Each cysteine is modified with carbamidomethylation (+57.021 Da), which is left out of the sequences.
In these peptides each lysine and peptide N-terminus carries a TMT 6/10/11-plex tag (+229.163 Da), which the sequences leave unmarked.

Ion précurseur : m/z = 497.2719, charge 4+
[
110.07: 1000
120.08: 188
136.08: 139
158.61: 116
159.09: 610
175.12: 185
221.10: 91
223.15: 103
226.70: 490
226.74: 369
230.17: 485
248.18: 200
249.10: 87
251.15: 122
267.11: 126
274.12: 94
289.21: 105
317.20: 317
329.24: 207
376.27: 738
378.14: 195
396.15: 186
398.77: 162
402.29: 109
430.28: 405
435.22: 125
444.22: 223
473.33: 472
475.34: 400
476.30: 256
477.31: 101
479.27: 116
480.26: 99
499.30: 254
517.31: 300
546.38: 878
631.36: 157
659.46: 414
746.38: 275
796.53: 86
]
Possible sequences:
1) SLSNDWEEHLAVK: 99%
Formula: C83[13C]8H142N20[15N]2O27; Monoisotopic mass: 1985.0624 Da; Mass error: -2.0 ppm; Explained intensity: 68%; Neutral mass: 1985.058 Da
Fragment matches:
376.27	y1
475.34	y2
546.38	y3
659.46	y4
796.53	y5
398.77	y5(2+)
317.20	b1
430.28	b2
517.31	b3
631.36	b4
746.38	b5
499.30	b3-H2O
289.21	a1
402.29	a2
223.15	int(HL-CO)
249.10	int(EH-H2O)
251.15	int(HL)
267.11	int(EH)
378.14	int(EEH-H2O)
396.15	int(EEH)
110.07	imm. H
159.09	imm. W
230.17	intact tag

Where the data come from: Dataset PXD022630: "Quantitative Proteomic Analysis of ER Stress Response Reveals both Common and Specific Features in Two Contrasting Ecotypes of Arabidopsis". Sample: Arabidopsis thaliana. The sample: material: whole seedlings. For digestion, trypsin was used. The measurements used Q Exactive as the mass spectrometer and HCD for fragmentation.